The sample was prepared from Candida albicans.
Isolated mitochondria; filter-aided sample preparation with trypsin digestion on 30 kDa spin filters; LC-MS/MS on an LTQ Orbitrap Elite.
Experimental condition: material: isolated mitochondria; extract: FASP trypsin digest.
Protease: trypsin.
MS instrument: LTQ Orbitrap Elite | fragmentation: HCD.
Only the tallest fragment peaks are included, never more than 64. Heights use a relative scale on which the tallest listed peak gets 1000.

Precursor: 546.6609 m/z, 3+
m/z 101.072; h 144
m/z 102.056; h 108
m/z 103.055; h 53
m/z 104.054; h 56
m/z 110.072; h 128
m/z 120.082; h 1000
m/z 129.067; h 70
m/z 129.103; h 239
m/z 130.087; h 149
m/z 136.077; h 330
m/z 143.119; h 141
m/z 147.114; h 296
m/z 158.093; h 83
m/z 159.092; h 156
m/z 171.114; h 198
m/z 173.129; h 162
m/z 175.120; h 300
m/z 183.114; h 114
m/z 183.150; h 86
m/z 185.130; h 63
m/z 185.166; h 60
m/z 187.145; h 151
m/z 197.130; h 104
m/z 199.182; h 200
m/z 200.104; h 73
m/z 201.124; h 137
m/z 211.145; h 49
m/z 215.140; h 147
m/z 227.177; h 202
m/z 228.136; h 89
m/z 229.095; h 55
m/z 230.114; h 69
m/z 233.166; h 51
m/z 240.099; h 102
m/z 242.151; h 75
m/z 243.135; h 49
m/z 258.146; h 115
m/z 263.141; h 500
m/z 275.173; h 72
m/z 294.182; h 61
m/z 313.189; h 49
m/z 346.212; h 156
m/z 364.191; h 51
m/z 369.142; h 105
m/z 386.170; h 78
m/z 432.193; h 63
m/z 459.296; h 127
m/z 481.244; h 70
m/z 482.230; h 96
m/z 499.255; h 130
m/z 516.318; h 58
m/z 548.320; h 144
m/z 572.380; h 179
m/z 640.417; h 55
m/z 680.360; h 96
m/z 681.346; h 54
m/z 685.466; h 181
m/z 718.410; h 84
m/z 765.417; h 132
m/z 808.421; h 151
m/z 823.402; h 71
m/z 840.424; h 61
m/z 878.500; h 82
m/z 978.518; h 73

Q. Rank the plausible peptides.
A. QQEIINNLLLLAQK
Est. probability: 99%
Other possibilities: none

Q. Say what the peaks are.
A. y1 (147.114); y2 (275.173); y3 (346.212); y4 (459.296); y5 (572.380); y6 (685.466); b3 (386.170); b4 (499.255); b7 (840.424); y1-H2O (129.103); y1-NH3 (130.087); y2-NH3 (258.146); b2-NH3 (240.099); b3-NH3 (369.142); b4-H2O (481.244); b4-NH3 (482.230); b7-NH3 (823.402); a1 (101.072); int LAQ (313.189); immonium E (102.056)

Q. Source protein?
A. Uncharacterized protein (CAALFM_CR06930WA, A0A1D8PTB7), residues 31 to 44.

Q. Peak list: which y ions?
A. y1, y2, y3, y4, y5 and y6.

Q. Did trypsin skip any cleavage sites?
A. No missed cleavages.

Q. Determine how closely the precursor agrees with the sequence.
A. +5.9 ppm, based on a calculated m/z of 546.6577.